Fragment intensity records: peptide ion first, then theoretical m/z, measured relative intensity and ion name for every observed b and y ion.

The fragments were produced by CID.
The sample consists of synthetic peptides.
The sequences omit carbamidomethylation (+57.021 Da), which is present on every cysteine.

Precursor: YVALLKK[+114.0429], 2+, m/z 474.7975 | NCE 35
mz=261.1557; intensity=160; annotation=y(1) | mz=263.1390; intensity=330; annotation=b(2) | mz=334.1761; intensity=170; annotation=b(3) | mz=343.7316; intensity=30; annotation=y(5)^2+ | mz=344.7232; intensity=20; annotation=b(6)^2+ | mz=389.2507; intensity=140; annotation=y(2) |
mz=393.2658; intensity=30; annotation=y(6)^2+ | mz=447.2602; intensity=360; annotation=b(4) | mz=502.3347; intensity=380; annotation=y(3) | mz=560.3442; intensity=100; annotation=b(5) | mz=615.4188; intensity=210; annotation=y(4) | mz=686.4559; intensity=999; annotation=y(5) |
mz=688.4392; intensity=110; annotation=b(6) | mz=785.5244; intensity=30; annotation=y(6)

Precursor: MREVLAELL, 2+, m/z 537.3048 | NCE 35
mz=245.1860; intensity=120; annotation=y(2) | mz=374.2286; intensity=70; annotation=y(3) | mz=415.2155; intensity=100; annotation=b(7)^2+ | mz=417.1915; intensity=10; annotation=b(3) | mz=445.2657; intensity=50; annotation=y(4) | mz=471.7575; intensity=999; annotation=b(8)^2+ |
mz=516.2599; intensity=40; annotation=b(4) | mz=558.3497; intensity=20; annotation=y(5) | mz=629.3439; intensity=100; annotation=b(5) | mz=700.3810; intensity=130; annotation=b(6) | mz=829.4236; intensity=350; annotation=b(7) | mz=942.5618; intensity=140; annotation=y(8)

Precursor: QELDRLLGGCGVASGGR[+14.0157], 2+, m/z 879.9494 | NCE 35
mz=389.1872; intensity=10; annotation=y(8)^2+ | mz=390.2096; intensity=30; annotation=y(4) | mz=446.2087; intensity=10; annotation=y(10)^2+ | mz=461.2467; intensity=40; annotation=y(5) | mz=486.2195; intensity=10; annotation=b(4) | mz=560.3151; intensity=20; annotation=y(6) |
mz=600.2955; intensity=10; annotation=b(11)^2+ | mz=617.3365; intensity=40; annotation=y(7) | mz=637.3433; intensity=999; annotation=y(13)^2+ | mz=642.3206; intensity=30; annotation=b(5) | mz=685.3483; intensity=10; annotation=b(13)^2+ | mz=694.8568; intensity=30; annotation=y(14)^2+ |
mz=728.8643; intensity=10; annotation=b(14)^2+ | mz=751.3988; intensity=260; annotation=y(15)^2+ | mz=755.4046; intensity=20; annotation=b(6) | mz=757.3750; intensity=20; annotation=b(15)^2+ | mz=777.3672; intensity=30; annotation=y(8) | mz=785.8857; intensity=30; annotation=b(16)^2+ |
mz=815.9201; intensity=70; annotation=y(16)^2+ | mz=834.3887; intensity=130; annotation=y(9) | mz=868.4887; intensity=40; annotation=b(7) | mz=891.4101; intensity=140; annotation=y(10) | mz=925.5101; intensity=20; annotation=b(8) | mz=982.5316; intensity=10; annotation=b(9) |
mz=1004.4942; intensity=110; annotation=y(11) | mz=1117.5782; intensity=100; annotation=y(12) | mz=1142.5623; intensity=20; annotation=b(10) | mz=1199.5837; intensity=20; annotation=b(11) | mz=1273.6793; intensity=10; annotation=y(13) | mz=1298.6521; intensity=30; annotation=b(12) |
mz=1369.6892; intensity=30; annotation=b(13) | mz=1456.7213; intensity=20; annotation=b(14) | mz=1570.7642; intensity=40; annotation=b(16)

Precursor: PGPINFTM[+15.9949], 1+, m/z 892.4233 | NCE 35
mz=267.1009; intensity=60; annotation=y(2) | mz=365.2183; intensity=240; annotation=b(4) | mz=414.1693; intensity=50; annotation=y(3) | mz=479.2613; intensity=330; annotation=b(5) | mz=528.2123; intensity=230; annotation=y(4) | mz=626.3297; intensity=649; annotation=b(6) |
mz=641.2963; intensity=50; annotation=y(5) | mz=727.3774; intensity=749; annotation=b(7) | mz=738.3491; intensity=999; annotation=y(6) | mz=795.3705; intensity=170; annotation=y(7)

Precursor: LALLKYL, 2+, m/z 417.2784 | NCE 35
mz=132.1019; intensity=20; annotation=y(1) | mz=185.1284; intensity=420; annotation=b(2) | mz=295.1652; intensity=50; annotation=y(2) | mz=298.2125; intensity=140; annotation=b(3) | mz=325.2178; intensity=110; annotation=y(5)^2+ | mz=351.7311; intensity=20; annotation=b(6)^2+ |
mz=411.2966; intensity=20; annotation=b(4) | mz=423.2602; intensity=50; annotation=y(3) | mz=536.3442; intensity=280; annotation=y(4) | mz=539.3915; intensity=20; annotation=b(5) | mz=649.4283; intensity=999; annotation=y(5) | mz=702.4549; intensity=70; annotation=b(6) |
mz=720.4655; intensity=90; annotation=y(6)

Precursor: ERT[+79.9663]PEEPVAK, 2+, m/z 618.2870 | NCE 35
mz=218.1499; intensity=70; annotation=y(2) | mz=272.1605; intensity=10; annotation=y(5)^2+ | mz=286.1510; intensity=50; annotation=b(2) | mz=414.2711; intensity=589; annotation=y(4) | mz=460.1815; intensity=20; annotation=b(7)^2+ | mz=467.1650; intensity=210; annotation=b(3) |
mz=509.7157; intensity=80; annotation=b(8)^2+ | mz=543.3137; intensity=210; annotation=y(5) | mz=545.2343; intensity=90; annotation=b(9)^2+ | mz=553.7657; intensity=190; annotation=y(9)^2+ | mz=564.2178; intensity=30; annotation=b(4) | mz=693.2604; intensity=50; annotation=b(5) |
mz=769.4091; intensity=999; annotation=y(7) | mz=822.3029; intensity=130; annotation=b(6) | mz=950.4230; intensity=10; annotation=y(8) | mz=1018.4241; intensity=40; annotation=b(8) | mz=1089.4612; intensity=50; annotation=b(9)

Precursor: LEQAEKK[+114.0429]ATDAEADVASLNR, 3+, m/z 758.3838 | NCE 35
mz=243.1339; intensity=60; annotation=b(2) | mz=280.6612; intensity=30; annotation=y(5)^2+ | mz=289.1619; intensity=70; annotation=y(2) | mz=330.1954; intensity=20; annotation=y(6)^2+ | mz=350.1872; intensity=10; annotation=b(6)^2+ | mz=371.1925; intensity=120; annotation=b(3) |
mz=387.7089; intensity=60; annotation=y(7)^2+ | mz=402.2459; intensity=140; annotation=y(3) | mz=423.2274; intensity=30; annotation=y(8)^2+ | mz=442.2296; intensity=80; annotation=b(4) | mz=471.2562; intensity=40; annotation=b(7)^2+ | mz=487.7487; intensity=80; annotation=y(9)^2+ |
mz=489.2780; intensity=649; annotation=y(4) | mz=506.7747; intensity=50; annotation=b(8)^2+ | mz=523.2673; intensity=80; annotation=y(10)^2+ | mz=557.2986; intensity=130; annotation=b(9)^2+ | mz=560.3151; intensity=999; annotation=y(5) | mz=571.2722; intensity=100; annotation=b(5) |
mz=580.7808; intensity=30; annotation=y(11)^2+ | mz=614.8120; intensity=380; annotation=b(10)^2+ | mz=631.3046; intensity=60; annotation=y(12)^2+ | mz=650.3306; intensity=280; annotation=b(11)^2+ | mz=659.3835; intensity=470; annotation=y(6) | mz=666.8231; intensity=130; annotation=y(13)^2+ |
mz=699.3672; intensity=90; annotation=b(6) | mz=714.8519; intensity=749; annotation=b(12)^2+ | mz=750.3704; intensity=240; annotation=b(13)^2+ | mz=774.4105; intensity=579; annotation=y(7) | mz=787.8921; intensity=100; annotation=y(14)^2+ | mz=807.8839; intensity=290; annotation=b(14)^2+ |
mz=845.4476; intensity=639; annotation=y(8) | mz=851.9396; intensity=110; annotation=y(15)^2+ | mz=857.4182; intensity=919; annotation=b(15)^2+ | mz=892.9367; intensity=759; annotation=b(16)^2+ | mz=916.4609; intensity=130; annotation=y(16)^2+ | mz=936.4527; intensity=260; annotation=b(17)^2+ |
mz=941.5051; intensity=60; annotation=b(7) | mz=951.9794; intensity=210; annotation=y(17)^2+ | mz=974.4902; intensity=310; annotation=y(9) | mz=992.9948; intensity=230; annotation=b(18)^2+ | mz=1012.5422; intensity=130; annotation=b(8) | mz=1016.0087; intensity=100; annotation=y(18)^2+ |
mz=1045.5272; intensity=170; annotation=y(10) | mz=1050.0162; intensity=130; annotation=b(19)^2+ | mz=1080.5300; intensity=40; annotation=y(19)^2+ | mz=1113.5898; intensity=50; annotation=b(9) | mz=1160.5542; intensity=100; annotation=y(11) | mz=1228.6168; intensity=30; annotation=b(10) |
mz=1261.6019; intensity=30; annotation=y(12) | mz=1299.6539; intensity=20; annotation=b(11) | mz=1332.6390; intensity=10; annotation=y(13)

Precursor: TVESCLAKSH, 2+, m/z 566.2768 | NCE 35
mz=201.1234; intensity=260; annotation=b(2) | mz=243.1088; intensity=150; annotation=y(2) | mz=278.1661; intensity=40; annotation=y(5)^2+ | mz=330.1660; intensity=80; annotation=b(3) | mz=358.1814; intensity=20; annotation=y(6)^2+ | mz=371.2037; intensity=260; annotation=y(3) |
mz=401.6974; intensity=120; annotation=y(7)^2+ | mz=417.1980; intensity=60; annotation=b(4) | mz=442.2408; intensity=320; annotation=y(4) | mz=445.2260; intensity=50; annotation=b(8)^2+ | mz=466.2187; intensity=999; annotation=y(8)^2+ | mz=488.7420; intensity=150; annotation=b(9)^2+ |
mz=515.7529; intensity=170; annotation=y(9)^2+ | mz=555.3250; intensity=330; annotation=y(5) | mz=690.3127; intensity=50; annotation=b(6) | mz=715.3556; intensity=200; annotation=y(6) | mz=761.3498; intensity=80; annotation=b(7) | mz=802.3876; intensity=480; annotation=y(7) |
mz=889.4448; intensity=80; annotation=b(8) | mz=931.4302; intensity=729; annotation=y(8) | mz=976.4768; intensity=529; annotation=b(9)

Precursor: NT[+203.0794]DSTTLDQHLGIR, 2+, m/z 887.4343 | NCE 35
mz=288.2030; intensity=50; annotation=y(2) | mz=345.2245; intensity=420; annotation=y(3) | mz=419.1772; intensity=20; annotation=b(2) | mz=458.3085; intensity=210; annotation=y(4) | mz=577.3198; intensity=30; annotation=y(10)^2+ | mz=595.3674; intensity=300; annotation=y(5) |
mz=621.2362; intensity=689; annotation=b(4) | mz=678.3493; intensity=260; annotation=y(12)^2+ | mz=715.3257; intensity=160; annotation=b(11)^2+ | mz=722.2839; intensity=340; annotation=b(5) | mz=723.4260; intensity=999; annotation=y(6) | mz=743.8364; intensity=120; annotation=b(12)^2+ |
mz=800.3785; intensity=60; annotation=b(13)^2+ | mz=823.3316; intensity=529; annotation=b(6) | mz=830.4128; intensity=240; annotation=y(13)^2+ | mz=838.4530; intensity=659; annotation=y(7) | mz=936.4156; intensity=10; annotation=b(7) | mz=951.5370; intensity=250; annotation=y(8) |
mz=1051.4426; intensity=80; annotation=b(8) | mz=1052.5847; intensity=310; annotation=y(9) | mz=1153.6324; intensity=180; annotation=y(10) | mz=1240.6644; intensity=150; annotation=y(11) | mz=1316.5601; intensity=100; annotation=b(10) | mz=1355.6914; intensity=50; annotation=y(12) |
mz=1429.6442; intensity=160; annotation=b(11) | mz=1599.7496; intensity=130; annotation=b(13)

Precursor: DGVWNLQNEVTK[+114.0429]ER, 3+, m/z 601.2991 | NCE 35
mz=272.1241; intensity=110; annotation=b(3) | mz=304.1616; intensity=30; annotation=y(2) | mz=324.1772; intensity=30; annotation=y(4)^2+ | mz=373.7114; intensity=40; annotation=y(5)^2+ | mz=438.2327; intensity=10; annotation=y(6)^2+ | mz=458.2034; intensity=50; annotation=b(4) |
mz=495.2542; intensity=80; annotation=y(7)^2+ | mz=546.2994; intensity=40; annotation=y(3) | mz=559.2834; intensity=100; annotation=y(8)^2+ | mz=572.2463; intensity=40; annotation=b(5) | mz=615.8255; intensity=120; annotation=y(9)^2+ | mz=647.3471; intensity=120; annotation=y(4) |
mz=672.8469; intensity=240; annotation=y(10)^2+ | mz=685.3304; intensity=30; annotation=b(6) | mz=746.4155; intensity=50; annotation=y(5) | mz=765.8866; intensity=999; annotation=y(11)^2+ | mz=813.3890; intensity=20; annotation=b(7) | mz=814.3892; intensity=10; annotation=b(13)^2+ |
mz=815.4208; intensity=40; annotation=y(12)^2+ | mz=843.9315; intensity=10; annotation=y(13)^2+ | mz=989.5010; intensity=20; annotation=y(7) | mz=1056.4745; intensity=30; annotation=b(9)